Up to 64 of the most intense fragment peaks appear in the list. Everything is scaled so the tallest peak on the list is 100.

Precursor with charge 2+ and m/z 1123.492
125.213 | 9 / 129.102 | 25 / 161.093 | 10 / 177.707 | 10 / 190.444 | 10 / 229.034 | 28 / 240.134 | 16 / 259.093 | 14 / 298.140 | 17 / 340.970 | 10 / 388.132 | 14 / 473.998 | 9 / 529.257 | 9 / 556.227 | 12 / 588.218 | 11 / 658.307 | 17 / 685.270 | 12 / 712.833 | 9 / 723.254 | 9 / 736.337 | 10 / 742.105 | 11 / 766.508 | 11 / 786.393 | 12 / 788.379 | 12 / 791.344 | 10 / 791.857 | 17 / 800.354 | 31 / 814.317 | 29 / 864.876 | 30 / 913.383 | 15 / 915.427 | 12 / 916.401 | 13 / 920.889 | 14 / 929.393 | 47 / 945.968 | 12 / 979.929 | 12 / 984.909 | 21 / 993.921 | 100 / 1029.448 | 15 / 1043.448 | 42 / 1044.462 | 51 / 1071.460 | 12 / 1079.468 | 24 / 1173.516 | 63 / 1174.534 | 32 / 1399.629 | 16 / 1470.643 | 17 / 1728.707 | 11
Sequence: KEAAEEKEEEPEAEEEEVAA
Chance of being right: 99%
Formula: C92H144N22O43
Calculated monoisotopic mass: 2244.9758 Da
Backbone bonds with an ion: 12 of 19
Protein: Neurofilament medium polypeptide (NEFM, P07197)
Position in protein: 489-508
Organism: Homo sapiens
Neutral mass: 2244.969 Da
Identified fragments: 161.093 y2+, 529.257 b5+, 658.307 b6+, 786.393 b7+, 915.427 b8+, 1173.516 b10+, 1399.629 b12+, 1470.643 b13+, 800.354 b14++, 864.876 b15++, 929.393 b16++, 993.921 b17++, 1043.448 b18++, 240.134 b2-H2O+, 791.344 b14-H2O++, 920.889 b16-NH3++, 984.909 b17-H2O++, 259.093 internal EE, 298.140 internal PEA, 388.132 internal EEE, 556.227 internal PEAEE

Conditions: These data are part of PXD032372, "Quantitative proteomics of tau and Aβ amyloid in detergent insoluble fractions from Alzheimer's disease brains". Taxon: Homo sapiens. The digesting enzyme was Lys-N. Instrument and fragmentation method: Orbitrap Eclipse, HCD.